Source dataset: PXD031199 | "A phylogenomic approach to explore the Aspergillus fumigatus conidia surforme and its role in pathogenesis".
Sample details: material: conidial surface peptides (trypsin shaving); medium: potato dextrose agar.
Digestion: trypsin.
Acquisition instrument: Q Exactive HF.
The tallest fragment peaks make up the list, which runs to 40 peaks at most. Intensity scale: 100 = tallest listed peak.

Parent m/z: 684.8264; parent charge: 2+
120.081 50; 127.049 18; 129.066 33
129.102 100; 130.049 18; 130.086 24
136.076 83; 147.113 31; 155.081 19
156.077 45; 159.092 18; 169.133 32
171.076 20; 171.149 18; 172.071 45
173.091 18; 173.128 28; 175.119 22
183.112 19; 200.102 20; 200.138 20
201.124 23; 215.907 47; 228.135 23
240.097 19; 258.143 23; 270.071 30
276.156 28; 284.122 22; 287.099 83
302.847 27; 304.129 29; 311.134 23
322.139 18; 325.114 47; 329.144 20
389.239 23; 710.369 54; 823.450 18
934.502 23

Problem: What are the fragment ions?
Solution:
m/z 129.102: y1-H2O
m/z 130.086: y1-NH3
m/z 136.076: immonium Y
m/z 147.113: y1
m/z 172.071: b2
m/z 258.143: y2-H2O
m/z 270.071: b3-NH3
m/z 276.156: y2
m/z 287.099: b3
m/z 304.129: internal GTY-H2O
m/z 322.139: internal GTY
m/z 389.239: y3
m/z 710.369: y6
m/z 823.450: y7
m/z 934.502: y8-NH3

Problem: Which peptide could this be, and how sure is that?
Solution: GNDMQIGTYLEK
Confidence in the match: 99%

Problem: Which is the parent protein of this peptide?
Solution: NADH-ubiquinone oxidoreductase 78 kDa subunit, mitochondrial (An09g06850, A0A3F3R4B3, Aspergillus niger), residues 205 to 216 (shared; other genes: 7).